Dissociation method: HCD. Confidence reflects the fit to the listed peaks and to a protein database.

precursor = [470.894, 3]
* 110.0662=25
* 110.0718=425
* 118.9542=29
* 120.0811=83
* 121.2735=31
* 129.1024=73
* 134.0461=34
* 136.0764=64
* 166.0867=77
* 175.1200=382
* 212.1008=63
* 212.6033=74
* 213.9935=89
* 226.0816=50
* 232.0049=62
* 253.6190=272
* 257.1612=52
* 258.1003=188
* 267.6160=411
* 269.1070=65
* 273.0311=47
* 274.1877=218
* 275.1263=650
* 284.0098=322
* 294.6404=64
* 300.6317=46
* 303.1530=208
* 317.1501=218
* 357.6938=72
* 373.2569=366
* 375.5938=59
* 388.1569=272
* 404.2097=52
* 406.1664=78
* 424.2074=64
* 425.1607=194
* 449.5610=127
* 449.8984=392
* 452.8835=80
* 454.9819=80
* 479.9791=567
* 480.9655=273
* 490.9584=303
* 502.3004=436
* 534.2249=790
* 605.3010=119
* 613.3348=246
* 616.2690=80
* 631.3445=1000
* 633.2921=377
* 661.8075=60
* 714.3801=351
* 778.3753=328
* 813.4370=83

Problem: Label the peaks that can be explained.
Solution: 110.07 = immonium H, 175.12 = y1, 257.16 = y2-NH3, 267.62 = b4^2+, 269.11 = internal HM, 274.19 = y2, 275.13 = b2, 317.15 = b5^2+, 373.26 = y3, 388.16 = b3-H2O, 406.17 = b3, 449.56 = p-CH4SO^3+, 502.30 = y4, 534.22 = b4, 605.30 = a5, 613.33 = y5-H2O, 616.27 = b5-NH3, 631.34 = y5, 633.29 = b5, 714.38 = y6-CH4SO, 778.38 = y6

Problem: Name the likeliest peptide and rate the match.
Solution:
1. HHMQVM[Oxidation]EEVVR: 99%

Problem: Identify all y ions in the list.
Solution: y1, y2, y3, y4, y5 and y6.

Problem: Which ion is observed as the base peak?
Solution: The annotation at m/z 631.3445 is y5, which stands for the last 5 residues (EEVVR), charge 1+.

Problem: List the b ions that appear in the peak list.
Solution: b2, b3, b4 and b5.

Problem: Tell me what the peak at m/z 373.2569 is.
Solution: m/z: 373.2569 | Ion: y3 | Description: the last 3 residues (VVR), charge 1+